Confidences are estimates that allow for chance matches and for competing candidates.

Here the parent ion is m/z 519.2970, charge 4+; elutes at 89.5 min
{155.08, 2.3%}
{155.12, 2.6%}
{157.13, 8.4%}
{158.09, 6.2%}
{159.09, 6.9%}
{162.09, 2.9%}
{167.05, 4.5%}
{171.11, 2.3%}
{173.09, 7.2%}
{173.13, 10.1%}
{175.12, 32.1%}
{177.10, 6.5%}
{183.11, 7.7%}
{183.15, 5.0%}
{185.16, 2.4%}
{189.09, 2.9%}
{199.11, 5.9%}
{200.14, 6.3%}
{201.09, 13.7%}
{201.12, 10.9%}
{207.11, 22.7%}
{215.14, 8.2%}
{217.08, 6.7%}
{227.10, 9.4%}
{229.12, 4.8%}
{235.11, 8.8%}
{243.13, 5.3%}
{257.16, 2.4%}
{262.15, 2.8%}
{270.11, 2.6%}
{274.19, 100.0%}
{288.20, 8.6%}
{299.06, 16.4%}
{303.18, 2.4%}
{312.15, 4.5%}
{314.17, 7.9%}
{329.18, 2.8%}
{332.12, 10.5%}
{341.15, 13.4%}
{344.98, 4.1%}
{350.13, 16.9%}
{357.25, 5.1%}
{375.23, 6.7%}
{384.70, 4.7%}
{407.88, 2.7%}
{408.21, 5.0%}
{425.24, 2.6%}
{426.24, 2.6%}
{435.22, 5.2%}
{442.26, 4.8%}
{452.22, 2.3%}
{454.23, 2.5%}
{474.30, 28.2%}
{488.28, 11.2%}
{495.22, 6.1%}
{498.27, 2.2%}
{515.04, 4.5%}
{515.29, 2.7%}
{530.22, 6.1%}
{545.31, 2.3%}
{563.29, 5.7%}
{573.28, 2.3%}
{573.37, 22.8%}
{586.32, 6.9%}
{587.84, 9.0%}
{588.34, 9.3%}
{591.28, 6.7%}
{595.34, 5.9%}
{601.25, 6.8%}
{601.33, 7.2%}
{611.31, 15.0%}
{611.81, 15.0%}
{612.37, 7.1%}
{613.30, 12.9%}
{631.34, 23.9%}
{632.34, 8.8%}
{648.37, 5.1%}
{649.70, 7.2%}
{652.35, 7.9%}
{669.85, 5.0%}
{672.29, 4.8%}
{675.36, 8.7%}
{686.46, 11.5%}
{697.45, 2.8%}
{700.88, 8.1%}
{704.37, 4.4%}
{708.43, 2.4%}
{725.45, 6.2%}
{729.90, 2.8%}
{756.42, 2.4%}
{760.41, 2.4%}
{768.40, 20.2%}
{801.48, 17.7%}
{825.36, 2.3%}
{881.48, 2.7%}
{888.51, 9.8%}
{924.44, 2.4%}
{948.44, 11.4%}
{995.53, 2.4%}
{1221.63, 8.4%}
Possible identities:
* KAELLGIKPENIHIEDVR: 99%
Formula: C92H156N26O28
Calculated mass: 2073.1582 Da
Matched intensity: 42%
Bonds covered: 13 of 17
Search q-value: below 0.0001
Protein: Argininosuccinate synthase (argG, Q5LWG3)
Protein positions: 51-68
Order taken from the database: K1-A2, P9-E10, I14-D16
Labelled peaks:
158.09,y1-NH3
175.12,y1
183.11,b2-NH3
200.14,b2
257.16,y2-NH3
274.19,y2
312.15,b3-NH3
314.17,internal AEL
329.18,b3
341.15,internal PEN
384.70,y6^2
407.88,y10^3
425.24,b4-NH3
442.26,b4
454.23,internal PENI
495.22,internal HIED
498.27,y8^2
515.04,p-NH3^4
515.29,p-NH3^4 13C
588.34,b11-H2O^2
591.28,internal PENIH
595.34,b6-NH3
611.31,y10^2
611.81,y10^2 13C
612.37,b6
631.34,y5
675.36,y11^2
704.37,internal PENIHI
708.43,b7-NH3
725.45,b7
760.41,y13^2
768.40,y6
881.48,y7
995.53,y8
1221.63,y10

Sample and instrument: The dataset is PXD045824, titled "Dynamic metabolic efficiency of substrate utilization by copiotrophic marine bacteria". Species in the dataset: Alteromonas macleodii and Ruegeria pomeroyi DSS-3. Sample details: strain: DSS-3; material: cells; medium: acetate. Proteins were cut into peptides with trypsin. The measurements were made on Orbitrap Fusion.